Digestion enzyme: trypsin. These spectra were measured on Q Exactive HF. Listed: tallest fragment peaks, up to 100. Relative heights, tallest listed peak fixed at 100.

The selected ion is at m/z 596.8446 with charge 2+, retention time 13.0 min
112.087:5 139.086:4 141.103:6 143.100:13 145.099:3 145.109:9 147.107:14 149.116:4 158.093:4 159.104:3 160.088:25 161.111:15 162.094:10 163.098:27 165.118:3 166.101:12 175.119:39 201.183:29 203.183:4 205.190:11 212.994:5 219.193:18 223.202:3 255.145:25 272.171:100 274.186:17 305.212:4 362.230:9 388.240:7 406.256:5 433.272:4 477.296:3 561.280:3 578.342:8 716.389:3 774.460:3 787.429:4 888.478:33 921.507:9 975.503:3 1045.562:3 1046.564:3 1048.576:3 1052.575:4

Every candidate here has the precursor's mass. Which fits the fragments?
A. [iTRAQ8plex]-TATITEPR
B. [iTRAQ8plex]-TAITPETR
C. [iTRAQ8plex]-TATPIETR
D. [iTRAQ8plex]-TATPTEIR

A ([iTRAQ8plex]-TATITEPR). Totals of matched b and y ions: 8 for A, 5 for B, 6 for C and 6 for D.

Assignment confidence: 0.99
Peaks accounted for: 175.119 is y1 +R, 272.171 is y2 +P, 716.389 is y6, 787.429 is y7 +A, 406.256 is b1 +[iTRAQ8plex]-T, 477.296 is b2 +A, 578.342 is b3 +T, 921.507 is b6 +ITE, 158.093 is y1-17, 255.145 is y2-17, 774.460 is b5-18, 112.087 is immonium R-17, 305.212 is intact tag